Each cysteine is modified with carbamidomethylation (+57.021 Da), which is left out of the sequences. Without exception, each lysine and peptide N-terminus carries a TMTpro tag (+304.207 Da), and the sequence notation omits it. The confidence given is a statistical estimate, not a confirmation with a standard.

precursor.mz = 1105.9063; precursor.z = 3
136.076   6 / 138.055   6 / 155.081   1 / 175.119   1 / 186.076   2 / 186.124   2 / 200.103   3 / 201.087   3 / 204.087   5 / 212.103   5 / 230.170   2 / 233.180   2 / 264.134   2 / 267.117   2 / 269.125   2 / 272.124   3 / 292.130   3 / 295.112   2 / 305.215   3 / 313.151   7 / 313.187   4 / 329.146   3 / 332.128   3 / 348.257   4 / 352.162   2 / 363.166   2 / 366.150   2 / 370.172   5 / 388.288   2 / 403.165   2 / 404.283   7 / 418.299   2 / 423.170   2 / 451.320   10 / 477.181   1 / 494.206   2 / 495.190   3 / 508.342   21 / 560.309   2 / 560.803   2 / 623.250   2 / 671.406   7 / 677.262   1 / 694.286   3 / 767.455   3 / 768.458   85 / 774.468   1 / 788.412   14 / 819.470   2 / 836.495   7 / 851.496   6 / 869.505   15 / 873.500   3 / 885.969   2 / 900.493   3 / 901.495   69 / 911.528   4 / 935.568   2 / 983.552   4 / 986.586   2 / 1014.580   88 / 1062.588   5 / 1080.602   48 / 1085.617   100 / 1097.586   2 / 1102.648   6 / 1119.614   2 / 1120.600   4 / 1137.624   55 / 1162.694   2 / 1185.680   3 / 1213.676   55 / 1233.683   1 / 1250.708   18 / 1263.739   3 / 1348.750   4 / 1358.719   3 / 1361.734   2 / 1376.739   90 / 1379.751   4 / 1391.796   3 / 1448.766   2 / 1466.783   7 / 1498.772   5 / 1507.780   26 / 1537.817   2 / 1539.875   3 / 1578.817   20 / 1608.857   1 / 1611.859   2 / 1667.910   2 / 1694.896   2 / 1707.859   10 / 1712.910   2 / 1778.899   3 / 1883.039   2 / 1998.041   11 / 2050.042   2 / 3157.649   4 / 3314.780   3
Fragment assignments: y_1 (451.320), y_2 (508.342), y_3 (671.406), y_4 (768.458), y_5 (869.505), y_6 (983.552), y_7 (1080.602), y_8 (1137.624), y_9 (1250.708), y_10 (1379.751), y_11 (1466.783), y_12 (1537.817), y_13 (1608.857), b_1 (404.283), b_5 (788.412), b_6 (901.495), b_7 (1014.580), b_8 (1085.617), b_9 (1213.676), b_10 (1376.739), b_11 (1507.780), b_12 (1578.817), b_13 (1707.859), b_14 (1778.899), y_5-H2O (851.496), y_7-H2O (1062.588), y_8-H2O (1119.614), y_8-NH3 (1120.600), y_8-H2O(2+) (560.309), y_8-NH3(2+) (560.803), y_9-NH3 (1233.683), y_10-H2O (1361.734), y_11-H2O (1448.766), b_10-H2O (1358.719), a_6 (873.500), a_7 (986.586), a_9 (1185.680), a_10 (1348.750), GP internal (155.081), AQ internal (200.103), AE internal (201.087), PN internal (212.103), QY-CO internal (264.134), YM-CO internal (267.117), GPN internal (269.125), AEA internal (272.124), QY internal (292.130), YM internal (295.112), PNT internal (313.151), LAQ internal (313.187), MAE internal (332.128), AQY internal (363.166), YMA internal (366.150), GPNT internal (370.172), MAEA internal (403.165), QYM internal (423.170), AQYM internal (494.206), YMAE internal (495.190), imm Y (136.076), intact tag (305.215)
Peptide: VTN(-nh3)GELLAQYMAEAASELGPNTPYGK
ID confidence: 0.70
Alternatives: something else - 0.30
Measured neutral mass: 3314.697 Da

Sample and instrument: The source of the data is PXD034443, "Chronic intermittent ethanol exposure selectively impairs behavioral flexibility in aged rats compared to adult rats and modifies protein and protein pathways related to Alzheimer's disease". The sample derives from Rattus norvegicus. The sample: material: hippocampus; time: aged (70 weeks old at start); tmt mix: ethanol gavage and water gavage rats; fraction: 7. Digestion was done with trypsin. Data acquired on Q Exactive HF.